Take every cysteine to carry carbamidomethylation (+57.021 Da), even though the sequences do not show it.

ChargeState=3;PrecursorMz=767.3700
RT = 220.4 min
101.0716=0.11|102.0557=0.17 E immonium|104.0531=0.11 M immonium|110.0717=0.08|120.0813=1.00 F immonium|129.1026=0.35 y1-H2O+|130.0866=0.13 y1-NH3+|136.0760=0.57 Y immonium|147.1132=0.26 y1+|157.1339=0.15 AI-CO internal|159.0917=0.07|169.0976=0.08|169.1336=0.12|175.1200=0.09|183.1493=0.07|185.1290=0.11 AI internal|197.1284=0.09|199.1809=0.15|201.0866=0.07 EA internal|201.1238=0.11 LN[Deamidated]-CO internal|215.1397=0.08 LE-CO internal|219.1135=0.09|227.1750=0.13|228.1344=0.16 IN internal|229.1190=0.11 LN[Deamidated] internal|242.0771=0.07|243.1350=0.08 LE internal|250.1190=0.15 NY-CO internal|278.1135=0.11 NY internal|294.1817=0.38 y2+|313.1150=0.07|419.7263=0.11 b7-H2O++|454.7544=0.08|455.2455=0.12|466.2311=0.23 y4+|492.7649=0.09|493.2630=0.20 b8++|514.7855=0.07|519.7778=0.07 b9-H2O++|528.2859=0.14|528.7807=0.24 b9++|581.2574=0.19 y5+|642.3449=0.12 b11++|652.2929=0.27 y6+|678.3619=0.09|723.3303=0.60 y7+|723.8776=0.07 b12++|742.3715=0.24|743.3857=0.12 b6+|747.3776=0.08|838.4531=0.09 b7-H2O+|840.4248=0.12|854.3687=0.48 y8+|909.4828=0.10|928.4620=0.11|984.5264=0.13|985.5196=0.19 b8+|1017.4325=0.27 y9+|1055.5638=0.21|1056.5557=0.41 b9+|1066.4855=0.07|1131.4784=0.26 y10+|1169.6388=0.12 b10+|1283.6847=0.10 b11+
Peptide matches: {"FPNRLN[Deamidated]LEAINYMAADGDFK": "tentative", "FPN[Deamidated]RLNLEAINYMAADGDFK": "tentative"}
The fragments leave the site open.
Taxon: Homo sapiens
Precursor neutral mass: 2299.088 Da

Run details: Sample organism: Homo sapiens. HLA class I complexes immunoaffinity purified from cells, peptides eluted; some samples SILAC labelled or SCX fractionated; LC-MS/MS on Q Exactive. The data were collected using HCD fragmentation.